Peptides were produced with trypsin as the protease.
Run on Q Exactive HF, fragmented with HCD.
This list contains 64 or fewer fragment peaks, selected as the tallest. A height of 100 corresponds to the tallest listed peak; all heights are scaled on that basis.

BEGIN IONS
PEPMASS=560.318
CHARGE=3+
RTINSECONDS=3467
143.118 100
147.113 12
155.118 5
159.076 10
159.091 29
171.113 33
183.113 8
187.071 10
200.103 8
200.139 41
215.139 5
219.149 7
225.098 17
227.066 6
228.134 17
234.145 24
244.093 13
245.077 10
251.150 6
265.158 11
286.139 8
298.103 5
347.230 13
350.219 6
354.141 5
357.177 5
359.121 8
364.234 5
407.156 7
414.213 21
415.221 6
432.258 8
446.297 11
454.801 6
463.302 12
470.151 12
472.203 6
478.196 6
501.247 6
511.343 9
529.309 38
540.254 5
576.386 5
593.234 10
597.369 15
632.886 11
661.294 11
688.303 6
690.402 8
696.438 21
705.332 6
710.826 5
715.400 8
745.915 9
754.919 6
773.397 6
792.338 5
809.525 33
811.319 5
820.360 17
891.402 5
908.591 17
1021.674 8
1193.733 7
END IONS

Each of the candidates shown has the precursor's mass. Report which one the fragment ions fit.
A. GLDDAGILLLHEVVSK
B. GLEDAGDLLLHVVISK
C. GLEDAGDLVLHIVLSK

The answer is C, GLEDAGDLVLHIVLSK. Number of matched b and y ions: 6 for A, 14 for B and 16 for C.

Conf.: 0.99
Fragment assignments: 147.113 is y1 +K, 234.145 is y2 +S, 347.230 is y3 +L, 446.297 is y4 +V, 696.438 is y6 +HI, 809.525 is y7 +L, 908.591 is y8 +V, 454.801 is y8²⁺, 1021.674 is y9 +L, 511.343 is y9²⁺, 1193.733 is y11 +GD, 597.369 is y11²⁺, 632.886 is y12²⁺ +A, 690.402 is y13²⁺ +D, 754.919 is y14²⁺ +E, 171.113 is b2 +GL, 215.139 is y4-NH3²⁺, 745.915 is y14-H2O²⁺, 143.118 is a2, 159.076 is internal DA-CO, 187.071 is internal DA, 227.066 is internal ED-H2O, 244.093 is internal DAG, 245.077 is internal ED, 251.150 is internal LH, 286.139 is internal GDL, 350.219 is internal VLH, 357.177 is internal AGDL, 359.121 is internal DAGD, 364.234 is internal LHI, 463.302 is internal LVLH